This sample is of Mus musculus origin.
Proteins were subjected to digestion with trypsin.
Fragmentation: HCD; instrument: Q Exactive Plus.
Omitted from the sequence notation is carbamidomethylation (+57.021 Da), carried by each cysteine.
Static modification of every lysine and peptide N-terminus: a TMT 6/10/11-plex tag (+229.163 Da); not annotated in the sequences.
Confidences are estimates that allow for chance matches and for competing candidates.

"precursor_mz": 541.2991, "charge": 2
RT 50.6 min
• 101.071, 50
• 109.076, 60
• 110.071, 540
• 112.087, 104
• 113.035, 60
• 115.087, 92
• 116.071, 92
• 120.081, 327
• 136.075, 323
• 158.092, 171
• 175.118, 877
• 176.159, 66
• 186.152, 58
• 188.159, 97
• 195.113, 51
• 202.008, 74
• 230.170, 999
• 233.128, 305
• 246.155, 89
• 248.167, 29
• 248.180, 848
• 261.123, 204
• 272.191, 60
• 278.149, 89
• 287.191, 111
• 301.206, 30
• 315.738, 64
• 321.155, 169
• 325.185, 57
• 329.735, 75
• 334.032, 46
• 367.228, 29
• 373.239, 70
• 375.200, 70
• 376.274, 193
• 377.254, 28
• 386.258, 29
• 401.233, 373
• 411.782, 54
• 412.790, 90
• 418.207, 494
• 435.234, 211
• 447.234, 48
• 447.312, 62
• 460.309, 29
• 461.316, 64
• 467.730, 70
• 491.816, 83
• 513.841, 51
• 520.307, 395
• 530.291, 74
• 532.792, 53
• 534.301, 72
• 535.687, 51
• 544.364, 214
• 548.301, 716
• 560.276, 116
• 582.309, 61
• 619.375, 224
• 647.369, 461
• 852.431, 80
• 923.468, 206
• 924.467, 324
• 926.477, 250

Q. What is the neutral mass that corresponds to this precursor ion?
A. Subtract 1.00728 from the m/z and multiply the result by 2: 1080.584 Da.

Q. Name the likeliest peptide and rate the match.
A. {"GNFVPYR": "99%"}

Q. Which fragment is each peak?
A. 175.118 is y1 +R, 435.234 is y3 +PY, 534.301 is y4 +V, 287.191 is b1 +G, 401.233 is b2 +N, 548.301 is b3 +F, 647.369 is b4 +V, 158.092 is y1-NH3, 321.155 is y2-NH3, 418.207 is y3-NH3, 530.291 is b3-H2O, 373.239 is a2, 520.307 is a3, 619.375 is a4, 532.792 is precursor-NH3(2+), 233.128 is PY-CO internal, 261.123 is PY internal, 112.087 is R-NH3 immonium, 120.081 is F immonium, 136.075 is Y immonium, 230.170 is whole tag